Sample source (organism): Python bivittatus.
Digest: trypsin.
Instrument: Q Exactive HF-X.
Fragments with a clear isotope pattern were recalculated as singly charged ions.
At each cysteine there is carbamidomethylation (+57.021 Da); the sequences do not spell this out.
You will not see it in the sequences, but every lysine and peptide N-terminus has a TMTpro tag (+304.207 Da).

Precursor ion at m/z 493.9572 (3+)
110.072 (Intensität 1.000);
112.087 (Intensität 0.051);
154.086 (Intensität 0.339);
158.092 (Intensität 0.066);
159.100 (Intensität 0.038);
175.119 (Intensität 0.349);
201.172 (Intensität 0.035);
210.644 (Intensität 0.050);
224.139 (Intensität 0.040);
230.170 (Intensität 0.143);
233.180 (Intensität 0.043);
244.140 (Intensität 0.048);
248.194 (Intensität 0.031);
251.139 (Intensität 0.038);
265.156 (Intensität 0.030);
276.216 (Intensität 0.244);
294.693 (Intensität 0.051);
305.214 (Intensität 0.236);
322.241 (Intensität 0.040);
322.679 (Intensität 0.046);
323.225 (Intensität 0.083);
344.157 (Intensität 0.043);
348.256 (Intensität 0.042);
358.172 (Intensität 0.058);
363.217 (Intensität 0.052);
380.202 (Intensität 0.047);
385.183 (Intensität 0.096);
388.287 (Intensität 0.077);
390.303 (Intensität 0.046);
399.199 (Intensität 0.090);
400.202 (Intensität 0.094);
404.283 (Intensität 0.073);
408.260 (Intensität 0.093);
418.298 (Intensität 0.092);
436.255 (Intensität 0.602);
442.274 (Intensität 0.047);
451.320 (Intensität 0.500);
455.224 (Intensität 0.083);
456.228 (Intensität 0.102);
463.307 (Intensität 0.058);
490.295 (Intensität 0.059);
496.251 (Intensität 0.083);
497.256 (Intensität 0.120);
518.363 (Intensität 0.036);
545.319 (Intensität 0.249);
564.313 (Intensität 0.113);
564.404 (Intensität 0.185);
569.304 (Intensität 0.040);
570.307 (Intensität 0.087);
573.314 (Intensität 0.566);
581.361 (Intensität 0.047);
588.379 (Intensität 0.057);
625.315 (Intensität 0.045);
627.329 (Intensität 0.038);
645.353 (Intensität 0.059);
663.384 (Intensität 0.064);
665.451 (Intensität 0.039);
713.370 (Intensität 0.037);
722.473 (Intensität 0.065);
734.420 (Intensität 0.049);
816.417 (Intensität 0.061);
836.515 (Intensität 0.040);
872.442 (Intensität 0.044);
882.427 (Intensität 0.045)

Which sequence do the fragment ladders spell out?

Converting the precursor at m/z 493.9572 (3+) to neutral mass gives 1478.850 Da.

Reading the y ions from the C-terminus, with water plus a proton (19.018) as the start:
y1 451.320: +432.302 = K(+304.21)
y2 564.404: +113.084 = L/I
y3 665.451: +101.047 = T
y4 722.473: +57.022 = G
y5 836.515: +114.042 = N
The gap from the last y ion to the whole peptide (MH+) is 643.34, which corresponds to an unresolved gap

b ladder (N-terminus first), start = proton (1.007):
b1 436.255: +435.248 = M with the terminal +304.21
b2 573.314: +137.059 = H

From b 573.314, y 836.515 and the neutral mass: 71.04 = A

Match: MHANGTLK, calculated mass 1478.852 Da. Note that the steps do not separate L from I.

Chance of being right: 99%
What each peak is: 110.072 is imm. H, 305.214 is tag ion, 322.679 is b3(2+), 344.157 is int ANGT, 408.260 is a1, 436.255 is b1, 451.320 is y1, 545.319 is a2, 564.404 is y2, 573.314 is b2, 665.451 is y3, 722.473 is y4, 836.515 is y5